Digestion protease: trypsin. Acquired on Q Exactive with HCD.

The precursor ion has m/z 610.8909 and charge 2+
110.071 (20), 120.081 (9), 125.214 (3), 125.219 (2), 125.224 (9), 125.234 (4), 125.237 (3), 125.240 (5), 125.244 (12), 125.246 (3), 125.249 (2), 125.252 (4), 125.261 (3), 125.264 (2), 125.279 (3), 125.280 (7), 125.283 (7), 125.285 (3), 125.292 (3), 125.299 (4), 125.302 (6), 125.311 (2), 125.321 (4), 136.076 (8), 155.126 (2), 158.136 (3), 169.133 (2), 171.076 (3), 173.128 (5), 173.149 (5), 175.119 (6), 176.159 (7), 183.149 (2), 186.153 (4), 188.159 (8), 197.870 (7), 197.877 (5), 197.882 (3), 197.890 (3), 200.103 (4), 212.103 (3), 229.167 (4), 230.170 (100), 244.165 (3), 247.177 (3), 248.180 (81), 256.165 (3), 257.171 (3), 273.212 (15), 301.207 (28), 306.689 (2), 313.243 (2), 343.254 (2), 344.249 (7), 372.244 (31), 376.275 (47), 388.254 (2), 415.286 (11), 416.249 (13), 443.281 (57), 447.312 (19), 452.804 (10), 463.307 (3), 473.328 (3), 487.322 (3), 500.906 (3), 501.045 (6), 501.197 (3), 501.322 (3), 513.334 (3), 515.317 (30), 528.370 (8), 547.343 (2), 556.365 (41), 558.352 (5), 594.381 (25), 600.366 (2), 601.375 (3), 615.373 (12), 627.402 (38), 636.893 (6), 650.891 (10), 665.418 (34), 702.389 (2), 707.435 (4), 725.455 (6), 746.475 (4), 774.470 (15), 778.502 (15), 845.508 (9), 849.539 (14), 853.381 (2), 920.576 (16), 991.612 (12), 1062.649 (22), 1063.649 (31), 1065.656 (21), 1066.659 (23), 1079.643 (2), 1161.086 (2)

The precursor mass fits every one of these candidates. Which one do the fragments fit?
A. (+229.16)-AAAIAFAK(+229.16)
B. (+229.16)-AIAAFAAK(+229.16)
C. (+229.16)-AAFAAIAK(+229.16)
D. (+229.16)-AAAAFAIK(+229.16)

(+229.16)-AAAIAFAK(+229.16), labeled A.

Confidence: 99%
Identified fragments:
  120.08 imm(F)
  230.17 intact tag
  256.17 AAI internal
  273.21 a1
  301.21 b1
  344.25 a2
  372.24 b2
  376.28 y1
  415.29 a3
  443.28 b3
  447.31 y2
  528.37 a4
  556.37 b4
  594.38 y3
  627.40 b5
  665.42 y4
  746.48 a6
  774.47 b6
  778.50 y5
  845.51 b7
  849.54 y6
  920.58 y7